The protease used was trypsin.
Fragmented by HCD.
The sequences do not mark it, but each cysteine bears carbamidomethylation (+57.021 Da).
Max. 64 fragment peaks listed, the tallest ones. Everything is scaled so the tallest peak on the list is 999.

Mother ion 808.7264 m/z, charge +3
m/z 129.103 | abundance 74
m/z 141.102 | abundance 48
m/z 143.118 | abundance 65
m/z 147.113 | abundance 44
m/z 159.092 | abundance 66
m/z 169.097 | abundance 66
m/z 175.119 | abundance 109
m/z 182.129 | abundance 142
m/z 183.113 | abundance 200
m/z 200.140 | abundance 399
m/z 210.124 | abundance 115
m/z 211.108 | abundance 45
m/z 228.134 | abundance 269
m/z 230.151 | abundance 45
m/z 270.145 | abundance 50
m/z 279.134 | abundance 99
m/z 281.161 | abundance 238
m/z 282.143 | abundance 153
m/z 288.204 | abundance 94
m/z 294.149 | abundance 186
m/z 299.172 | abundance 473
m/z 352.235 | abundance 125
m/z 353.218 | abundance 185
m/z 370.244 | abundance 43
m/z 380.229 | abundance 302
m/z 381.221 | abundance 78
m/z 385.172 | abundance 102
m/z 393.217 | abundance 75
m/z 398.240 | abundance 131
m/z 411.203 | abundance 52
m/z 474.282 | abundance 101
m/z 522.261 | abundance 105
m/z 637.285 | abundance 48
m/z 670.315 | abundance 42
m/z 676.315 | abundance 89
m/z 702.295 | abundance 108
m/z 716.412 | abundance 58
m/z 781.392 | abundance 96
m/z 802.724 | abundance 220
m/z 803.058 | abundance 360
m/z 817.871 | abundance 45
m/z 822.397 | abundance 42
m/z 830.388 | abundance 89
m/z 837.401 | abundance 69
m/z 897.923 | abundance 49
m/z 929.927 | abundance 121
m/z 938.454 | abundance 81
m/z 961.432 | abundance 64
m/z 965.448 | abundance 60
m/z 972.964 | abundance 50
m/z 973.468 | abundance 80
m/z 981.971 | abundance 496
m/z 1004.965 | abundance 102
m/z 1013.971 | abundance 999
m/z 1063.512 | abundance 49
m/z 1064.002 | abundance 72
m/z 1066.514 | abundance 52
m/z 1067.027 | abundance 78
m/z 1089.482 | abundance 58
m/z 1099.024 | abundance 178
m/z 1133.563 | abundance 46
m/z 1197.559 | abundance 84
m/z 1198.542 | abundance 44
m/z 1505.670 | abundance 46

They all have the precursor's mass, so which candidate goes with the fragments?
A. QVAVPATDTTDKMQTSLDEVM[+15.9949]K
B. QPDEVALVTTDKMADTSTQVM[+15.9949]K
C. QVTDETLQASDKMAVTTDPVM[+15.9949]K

Answer: A, QVAVPATDTTDKMQTSLDEVM[+15.9949]K. Count of matched b and y ions: 17 for A, 3 for B and 5 for C.

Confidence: very high
Explained peaks: y1-H2O 129.10, int. PA-CO 141.10, y1 147.11, int. PA 169.10, a2 200.14, b2-H2O 210.12, b2-NH3 211.11, b2 228.13, y2-CH4SO 230.15, int. PAT 270.15, b3-H2O 281.16, b3-NH3 282.14, y2 294.15, b3 299.17, a4 370.24, b4-H2O 380.23, int. PATD 385.17, y3 393.22, b4 398.24, y4 522.26, y5 637.29, p-H2O^3 802.72, p-NH3^3 803.06, y7 837.40, y16-CH4SO^2 897.92, y16^2 929.93, y8 938.45, y17^2 965.45, y18-CH4SO^2 981.97, y18-H2O^2 1004.97, y18^2 1013.97, y19^2 1063.51, y9 1066.51, y20-CH4SO^2 1067.03, y20^2 1099.02, y10 1197.56